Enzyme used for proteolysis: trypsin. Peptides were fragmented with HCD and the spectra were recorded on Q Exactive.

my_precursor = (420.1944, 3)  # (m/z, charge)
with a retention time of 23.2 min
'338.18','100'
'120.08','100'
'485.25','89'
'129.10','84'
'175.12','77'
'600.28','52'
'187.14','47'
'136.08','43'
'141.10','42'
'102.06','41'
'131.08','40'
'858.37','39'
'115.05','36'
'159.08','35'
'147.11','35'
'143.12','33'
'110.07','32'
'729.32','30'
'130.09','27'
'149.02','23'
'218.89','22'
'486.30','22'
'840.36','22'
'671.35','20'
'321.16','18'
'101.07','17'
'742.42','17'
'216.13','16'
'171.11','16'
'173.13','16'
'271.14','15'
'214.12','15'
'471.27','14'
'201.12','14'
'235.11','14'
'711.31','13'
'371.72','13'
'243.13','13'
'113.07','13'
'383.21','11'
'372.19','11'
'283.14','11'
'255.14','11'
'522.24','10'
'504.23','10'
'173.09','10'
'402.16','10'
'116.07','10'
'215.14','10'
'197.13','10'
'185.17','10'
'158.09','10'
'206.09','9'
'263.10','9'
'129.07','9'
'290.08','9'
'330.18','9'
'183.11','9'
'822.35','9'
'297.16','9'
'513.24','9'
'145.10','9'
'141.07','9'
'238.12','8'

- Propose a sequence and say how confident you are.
    ASK(gg)EEDFYR, very high, 99%

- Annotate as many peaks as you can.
  E immonium: 102.06
F immonium: 120.08
a2: 131.08
Y immonium: 136.08
b2-H2O: 141.07
y1-NH3: 158.09
b2: 159.08
y1: 175.12
int(DF-CO): 235.11
y3²⁺: 243.13
int(DF): 263.10
y2-NH3: 321.16
int(SK(gg)): 330.18
y2: 338.18
int(K(gg)E): 372.19
b3-H2O: 383.21
y3: 485.25
y4: 600.28
y5-H2O: 711.31
y5: 729.32
y6-H2O: 840.36
y6: 858.37